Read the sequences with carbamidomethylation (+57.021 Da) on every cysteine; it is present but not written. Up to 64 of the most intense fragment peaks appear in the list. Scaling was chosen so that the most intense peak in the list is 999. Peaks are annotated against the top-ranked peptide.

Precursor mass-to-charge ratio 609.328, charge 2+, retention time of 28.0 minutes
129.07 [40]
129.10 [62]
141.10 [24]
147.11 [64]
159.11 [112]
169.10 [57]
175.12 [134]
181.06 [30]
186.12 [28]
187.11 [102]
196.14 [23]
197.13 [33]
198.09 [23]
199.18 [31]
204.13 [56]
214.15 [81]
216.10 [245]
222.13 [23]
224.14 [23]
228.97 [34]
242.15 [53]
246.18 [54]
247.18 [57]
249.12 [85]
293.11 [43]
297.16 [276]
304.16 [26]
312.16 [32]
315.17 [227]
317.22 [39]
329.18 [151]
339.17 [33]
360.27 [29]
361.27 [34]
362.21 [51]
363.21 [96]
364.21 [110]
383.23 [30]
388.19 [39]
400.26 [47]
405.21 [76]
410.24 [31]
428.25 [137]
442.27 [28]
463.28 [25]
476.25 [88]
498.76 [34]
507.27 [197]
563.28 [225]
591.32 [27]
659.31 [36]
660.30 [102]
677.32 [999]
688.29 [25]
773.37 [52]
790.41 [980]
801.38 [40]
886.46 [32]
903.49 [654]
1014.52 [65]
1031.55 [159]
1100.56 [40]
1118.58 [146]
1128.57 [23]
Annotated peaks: 159.11 (a2) | 169.10 (b2-H2O) | 175.12 (y1) | 187.11 (b2) | 198.09 (int(SQ-H2O)) | 214.15 (int(QL-CO)) | 216.10 (int(SQ)) | 242.15 (int(QL)) | 297.16 (b3-H2O) | 304.16 (y2) | 315.17 (b3) | 329.18 (int(SQL)) | 339.17 (y6^2+) | 388.19 (y3-NH3) | 400.26 (a4) | 405.21 (y3) | 410.24 (b4-H2O) | 428.25 (b4) | 442.27 (int(SQLI)) | 476.25 (y4) | 507.27 (y9-H2O^2+) | 563.28 (y5) | 659.31 (y6-H2O) | 660.30 (y6-NH3) | 677.32 (y6) | 773.37 (y7-NH3) | 790.41 (y7) | 886.46 (y8-NH3) | 903.49 (y8) | 1014.52 (y9-NH3) | 1031.55 (y9) | 1100.56 (y10-H2O) | 1118.58 (y10)
ID: VSQLINSATER
Assignment confidence: near certain
Other candidates: -
Monoisotopic mass: 1216.6412 Da; Cleavages seen: 10 of 10; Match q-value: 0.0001; Measured neutral mass: 1216.641 Da; Residues whose order the peaks leave open: none

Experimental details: Experimental condition: organism: Metallosphaera javensis; material: whole cells; treatment: none (host monoculture). Digestion: trypsin. Instrument = Orbitrap Exploris 480; fragmentation = HCD.